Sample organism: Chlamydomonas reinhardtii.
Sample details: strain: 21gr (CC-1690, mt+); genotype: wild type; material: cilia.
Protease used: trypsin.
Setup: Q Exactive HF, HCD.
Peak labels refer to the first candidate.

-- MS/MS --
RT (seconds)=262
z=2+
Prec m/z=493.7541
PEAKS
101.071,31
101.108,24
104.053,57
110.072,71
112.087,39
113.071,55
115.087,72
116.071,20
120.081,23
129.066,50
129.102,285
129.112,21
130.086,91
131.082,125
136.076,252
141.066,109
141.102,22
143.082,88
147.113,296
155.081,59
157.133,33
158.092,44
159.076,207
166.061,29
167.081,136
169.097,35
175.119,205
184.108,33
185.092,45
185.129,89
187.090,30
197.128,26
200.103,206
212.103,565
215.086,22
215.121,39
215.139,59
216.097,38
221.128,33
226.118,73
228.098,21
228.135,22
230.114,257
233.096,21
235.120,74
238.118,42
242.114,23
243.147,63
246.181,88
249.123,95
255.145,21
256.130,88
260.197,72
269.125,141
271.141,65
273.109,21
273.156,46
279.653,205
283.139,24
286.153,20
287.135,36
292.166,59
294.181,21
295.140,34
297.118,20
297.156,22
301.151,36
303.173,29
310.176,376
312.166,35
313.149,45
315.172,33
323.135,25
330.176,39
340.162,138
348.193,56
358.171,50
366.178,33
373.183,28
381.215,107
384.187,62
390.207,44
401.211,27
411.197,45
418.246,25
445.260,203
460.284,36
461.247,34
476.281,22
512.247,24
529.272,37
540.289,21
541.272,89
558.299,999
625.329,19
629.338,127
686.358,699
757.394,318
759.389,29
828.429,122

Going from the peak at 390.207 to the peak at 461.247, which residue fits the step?
gap=71.040; residue=alanine (A); residue mass=71.037

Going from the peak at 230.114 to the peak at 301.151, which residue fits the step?
Gap 71.037: alanine (A), residue mass 71.037.

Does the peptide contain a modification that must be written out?
No.

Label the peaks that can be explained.
101.071 [Imm-Q] | 112.087 [Imm-R-NH3] | 115.087 [int AA-CO] | 129.066 [int AG] | 129.112 [Imm-R] | 131.082 [a2] | 141.066 [b2-H2O] | 141.102 [int AP-CO] | 143.082 [int AA] | 158.092 [y1-NH3] | 159.076 [b2] | 169.097 [int AP] | 175.119 [y1] | 200.103 [int AAG] | 212.103 [b3-H2O] | 216.097 [int SQ] | 226.118 [int GAP] | 230.114 [b3] | 238.118 [int PAS-H2O] | 256.130 [int PAS] | 269.125 [int ASQ-H2O] | 271.141 [y5-NH3^2+] | 273.156 [a4] | 279.653 [y5^2+] | 283.139 [b4-H2O] | 286.153 [y2-NH3] | 287.135 [int ASQ] | 297.156 [int AGAP] | 301.151 [b4] | 315.172 [y6^2+] | 330.176 [a5] | 340.162 [b5-H2O] | 358.171 [b5] | 373.183 [y3-NH3] | 384.187 [int PASQ] | 390.207 [y3] | 411.197 [b6-H2O] | 461.247 [y4] | 540.289 [y5-H2O] | 541.272 [y5-NH3] | 558.299 [y5] | 629.338 [y6] | 686.358 [y7] | 757.394 [y8] | 828.429 [y9]

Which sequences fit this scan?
{"ASAAGAPASQR": "very high, 99%"}

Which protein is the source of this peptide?
Uncharacterized protein (CHLRE_01g034500v5, A0A2K3E742), residues 3282 to 3292.